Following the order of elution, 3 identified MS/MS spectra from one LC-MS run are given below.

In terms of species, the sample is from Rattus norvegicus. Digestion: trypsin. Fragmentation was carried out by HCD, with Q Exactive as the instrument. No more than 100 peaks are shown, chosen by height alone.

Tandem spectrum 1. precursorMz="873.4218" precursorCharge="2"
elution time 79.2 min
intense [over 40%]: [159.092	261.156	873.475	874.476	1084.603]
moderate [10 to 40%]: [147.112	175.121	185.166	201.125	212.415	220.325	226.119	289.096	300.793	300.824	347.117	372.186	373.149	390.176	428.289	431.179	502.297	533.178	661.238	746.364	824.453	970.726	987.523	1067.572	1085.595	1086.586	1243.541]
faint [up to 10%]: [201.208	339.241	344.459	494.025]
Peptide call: ADWC[Carbamidomethyl]QPLKEDLQNK selected as M+1 99%
Explained peaks:
mz,ion
147.112,y1
159.092,immonium W
226.119,internal-QP
261.156,y2
289.096,internal-C[Carbamidomethyl]Q
339.241,internal-PLK
347.117,internal-WC[Carbamidomethyl]
372.186,y3-NH3
373.149,b3
502.297,y4
533.178,b4
661.238,b5
746.364,y6
1067.572,y9-NH3
1084.603,y9
1243.541,b10

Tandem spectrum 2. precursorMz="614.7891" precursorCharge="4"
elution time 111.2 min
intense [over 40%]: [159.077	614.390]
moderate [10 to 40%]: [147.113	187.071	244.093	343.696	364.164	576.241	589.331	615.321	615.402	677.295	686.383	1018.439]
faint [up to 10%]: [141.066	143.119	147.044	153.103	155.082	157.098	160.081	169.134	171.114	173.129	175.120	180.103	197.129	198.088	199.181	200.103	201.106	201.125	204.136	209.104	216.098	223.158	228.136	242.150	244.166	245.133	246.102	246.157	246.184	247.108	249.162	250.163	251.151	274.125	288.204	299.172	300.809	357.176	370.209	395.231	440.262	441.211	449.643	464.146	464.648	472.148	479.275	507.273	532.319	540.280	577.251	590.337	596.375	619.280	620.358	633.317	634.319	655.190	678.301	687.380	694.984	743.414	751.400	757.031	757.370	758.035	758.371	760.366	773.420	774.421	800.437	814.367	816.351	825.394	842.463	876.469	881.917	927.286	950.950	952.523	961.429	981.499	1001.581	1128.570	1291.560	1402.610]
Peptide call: DAGLQAHLMVQC[Carbamidomethyl]LGFHTPDC[Carbamidomethyl]GK selected as M+1 99%
Explained peaks:
mz,ion
147.113,y1
159.077,a2
160.081,a2 M+1
187.071,b2
204.136,y2
216.098,a3
242.150,internal-AGL
244.093,b3
299.172,internal-GLQ
357.176,b4
364.164,y3
370.209,internal-AGLQ
576.241,y5
677.295,y6
678.301,y6 M+1
757.031,y20^3
757.370,y20^3 M+1
814.367,y7
816.351,y14-H2O^2
881.917,y15^2
961.429,y8
1018.439,y9
1291.560,y11
1402.610,y12-NH3

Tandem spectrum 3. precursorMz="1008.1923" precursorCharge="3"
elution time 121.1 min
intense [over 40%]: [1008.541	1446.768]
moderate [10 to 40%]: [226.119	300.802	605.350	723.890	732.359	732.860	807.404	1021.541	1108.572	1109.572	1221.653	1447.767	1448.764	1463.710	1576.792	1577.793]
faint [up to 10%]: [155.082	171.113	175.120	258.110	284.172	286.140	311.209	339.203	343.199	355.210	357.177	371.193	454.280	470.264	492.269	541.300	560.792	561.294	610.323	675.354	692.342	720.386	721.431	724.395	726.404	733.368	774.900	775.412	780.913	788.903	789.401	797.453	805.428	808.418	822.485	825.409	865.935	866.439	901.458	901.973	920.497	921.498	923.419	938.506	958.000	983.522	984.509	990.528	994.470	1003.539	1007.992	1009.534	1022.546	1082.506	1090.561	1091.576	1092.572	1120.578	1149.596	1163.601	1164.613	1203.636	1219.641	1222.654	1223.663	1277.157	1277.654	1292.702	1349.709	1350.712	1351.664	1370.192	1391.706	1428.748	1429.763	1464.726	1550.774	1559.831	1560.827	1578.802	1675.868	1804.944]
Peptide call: VADALAK[Carbamidomethyl]AADHVEDLPGALSTLSDLHAHK 90%
Explained peaks:
mz,ion
155.082,internal-PG
171.113,b2
226.119,internal-PGA
258.110,internal-ADA
284.172,y2
286.140,b3
339.203,internal-LPGA
355.210,y3
357.177,b4
371.193,internal-ADAL
470.264,b5
492.269,y4
541.300,b6
560.792,b11^2
561.294,b11^2 M+1
605.350,y5
610.323,b12^2
675.354,y13^2
720.386,y6
723.890,y14^2
724.395,y14^2 M+1
726.404,b7
732.359,b14^2
732.860,b14^2 M+1
733.368,b14^2 M+2
788.903,b15^2
789.401,b15^2 M+1
797.453,b8
807.404,y7
865.935,b17^2
866.439,b17^2 M+1
901.458,b18^2
920.497,y8
921.498,y8 M+1
958.000,b19^2
983.522,b10
1003.539,y9-H2O
1021.541,y9
1022.546,y9 M+1
1090.561,y10-H2O
1092.572,a11
1108.572,y10
1109.572,y10 M+1
1120.578,b11
1203.636,y11-H2O
1219.641,b12
1221.653,y11
1222.654,y11 M+1
1223.663,y11 M+2
1277.157,y24^2
1277.654,y24^2 M+1
1292.702,y12
1349.709,y13
1350.712,y13 M+1
1370.192,b27^2
1428.748,y14-H2O
1429.763,y14-H2O M+1
1446.768,y14
1447.767,y14 M+1
1448.764,y14 M+2
1463.710,b14
1464.726,b14 M+1
1559.831,y15
1560.827,y15 M+1
1576.792,b15
1577.793,b15 M+1
1578.802,b15 M+2